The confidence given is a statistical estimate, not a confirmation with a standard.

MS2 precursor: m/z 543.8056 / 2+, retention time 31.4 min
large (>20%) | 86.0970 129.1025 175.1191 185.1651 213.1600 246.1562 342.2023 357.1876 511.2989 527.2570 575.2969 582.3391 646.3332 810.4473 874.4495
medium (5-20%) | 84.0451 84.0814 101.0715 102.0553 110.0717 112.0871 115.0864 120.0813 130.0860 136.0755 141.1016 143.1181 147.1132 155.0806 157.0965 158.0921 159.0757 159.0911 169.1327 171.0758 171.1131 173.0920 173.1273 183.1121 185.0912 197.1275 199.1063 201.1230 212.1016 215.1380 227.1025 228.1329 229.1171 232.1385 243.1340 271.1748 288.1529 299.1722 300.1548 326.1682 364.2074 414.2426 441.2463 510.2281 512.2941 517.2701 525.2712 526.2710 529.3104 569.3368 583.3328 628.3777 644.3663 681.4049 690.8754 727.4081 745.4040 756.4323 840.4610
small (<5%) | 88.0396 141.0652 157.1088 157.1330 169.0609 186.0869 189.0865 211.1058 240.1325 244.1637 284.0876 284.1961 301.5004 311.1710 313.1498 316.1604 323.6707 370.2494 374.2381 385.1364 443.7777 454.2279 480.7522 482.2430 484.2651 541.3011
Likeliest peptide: VIEVAPGM[Oxidation]VR [90%]
PTMs: oxidation on M8 | Chemical formula: C47H83N13O14S | Monoisotopic mass: 1085.5903 Da | Mass error: +5.8 ppm | Explained intensity: 47% | Bond coverage: 5 of 9 | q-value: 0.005 | Residues the ladder does not order: V1-I2, P6-V9
Assignments:
* 84.0451 = Imm-E-H2O
* 86.0970 = Imm-L/I
* 102.0553 = Imm-E
* 112.0871 = Imm-R-NH3
* 157.1088 = y1-H2O+
* 158.0921 = y1-NH3+
* 175.1191 = y1+
* 185.1651 = a2+
* 213.1600 = b2+
* 288.1529 = y5++
* 300.1548 = int. EVA
* 323.6707 = y6++
* 342.2023 = b3+
* 511.2989 = y5-CH4SO+
* 575.2969 = y5+
* 582.3391 = y6-CH4SO+
* 646.3332 = y6+
* 681.4049 = y7-CH4SO+
* 745.4040 = y7+
* 810.4473 = y8-CH4SO+
* 874.4495 = y8+

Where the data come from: organism=Streptomyces peucetius subsp. caesius. Proteins were cut into peptides with trypsin. MS instrument: Q Exactive HF | fragmentation: HCD.